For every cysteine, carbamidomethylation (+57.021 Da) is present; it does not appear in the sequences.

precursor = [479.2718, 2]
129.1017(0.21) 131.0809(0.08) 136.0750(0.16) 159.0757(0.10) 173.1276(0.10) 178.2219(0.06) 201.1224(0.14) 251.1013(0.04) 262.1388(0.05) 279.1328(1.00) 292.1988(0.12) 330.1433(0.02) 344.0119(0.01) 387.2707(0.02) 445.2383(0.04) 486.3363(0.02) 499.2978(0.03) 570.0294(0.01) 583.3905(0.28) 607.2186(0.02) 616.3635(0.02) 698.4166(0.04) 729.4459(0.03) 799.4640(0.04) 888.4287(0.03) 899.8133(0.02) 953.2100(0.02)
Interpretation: SATDPVVIR (99%)
Mods: none | Chemical formula: C41H72N12O14 | Monoisotopic mass: 956.5291 Da | Explained intensity: 26% | Bonds covered: 5 of 8 | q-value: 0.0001 | Organism: Mycolicibacterium smegmatis | Neutral mass: 956.529 Da | Order not shown by the fragments: S1-A2, V7-R9
Annotated peaks: 583.3905 = y5, 292.1988 = y5^2, 159.0757 = b2, 131.0809 = a2, 799.4640 = y7, 698.4166 = y6, 486.3363 = y4, 387.2707 = y3

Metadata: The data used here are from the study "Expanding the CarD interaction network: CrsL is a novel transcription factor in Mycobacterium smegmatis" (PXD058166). The sample derives from Mycolicibacterium smegmatis. Conditions of this sample: material: cells; genotype: ApeB-FLAG; treatment: anhydrotetracycline induction; dose: 10 ng/mL anhydrotetracycline; time: stationary phase (24 h); medium: Middlebrook 7H9 with 0.2% glycerol and 0.05% Tween 80; extract: anti-FLAG immunoprecipitation eluate. The protein sample was treated with trypsin for digestion. Spectra were recorded on Orbitrap Fusion Lumos using HCD fragmentation.